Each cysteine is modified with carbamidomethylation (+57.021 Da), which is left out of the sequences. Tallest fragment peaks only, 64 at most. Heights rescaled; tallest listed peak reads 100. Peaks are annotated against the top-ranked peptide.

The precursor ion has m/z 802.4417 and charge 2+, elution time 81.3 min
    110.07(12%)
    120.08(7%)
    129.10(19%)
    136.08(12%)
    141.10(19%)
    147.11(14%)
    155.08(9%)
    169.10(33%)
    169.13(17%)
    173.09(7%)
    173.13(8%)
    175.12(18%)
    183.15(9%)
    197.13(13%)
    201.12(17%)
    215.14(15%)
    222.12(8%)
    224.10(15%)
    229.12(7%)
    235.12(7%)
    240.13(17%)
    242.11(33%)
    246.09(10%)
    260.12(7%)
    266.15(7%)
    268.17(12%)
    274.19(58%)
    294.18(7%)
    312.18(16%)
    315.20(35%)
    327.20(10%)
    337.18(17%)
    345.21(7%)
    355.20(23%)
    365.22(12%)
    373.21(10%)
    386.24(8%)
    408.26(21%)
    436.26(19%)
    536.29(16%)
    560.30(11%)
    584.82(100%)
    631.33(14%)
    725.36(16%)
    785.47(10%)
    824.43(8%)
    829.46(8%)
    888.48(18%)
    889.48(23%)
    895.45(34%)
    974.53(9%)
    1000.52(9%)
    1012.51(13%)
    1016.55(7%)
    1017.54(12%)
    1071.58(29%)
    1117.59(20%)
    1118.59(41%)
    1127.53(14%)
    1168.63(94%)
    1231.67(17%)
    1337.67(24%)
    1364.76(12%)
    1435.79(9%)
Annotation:
y(1) +R	175.12
y(2) +V	274.19
y(9)	974.53
y(10) +P	1071.58
y(10) 2+	536.29
y(11) +P	1168.63
y(11) 2+	584.82
y(13) +PV	1364.76
y(14) +A	1435.79
b(2) +AP	169.10
b(3) +A	240.13
b(4) +P	337.18
b(5) +V	436.26
b(3)-H2O	222.12
a(2)	141.10
a(5)	408.26
int. PAP	266.15
int. APV	268.17
int. PVP	294.18
int. PGTV	355.20
int. PAPV	365.22
Proposed sequence: APAPVPPGTVTQVDVR, 99%
Theoretical neutral mass: 1602.8730 Da; Precursor error: -2.6 ppm; Matched intensity: 46%; Bond coverage: 8 of 15; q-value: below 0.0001; Protein: Epidermal growth factor receptor kinase substrate 8 (Eps8, Q08509); Order not fixed by the main ion series: A1-P2, G8-D14
Probable co-eluting peptide: ATSLLTQSGLASSAPAK [z=2] - y(1) 147.11, b(2) 173.09, b(3) 260.12, y(3) 315.20, b(4) 373.21, y(6) 560.30, y(10) 888.48, y(12) 1117.59

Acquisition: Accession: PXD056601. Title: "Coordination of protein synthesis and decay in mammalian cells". The sample was obtained from Mus musculus. Proteolysis was carried out with trypsin. Setup: Orbitrap Exploris 480, HCD.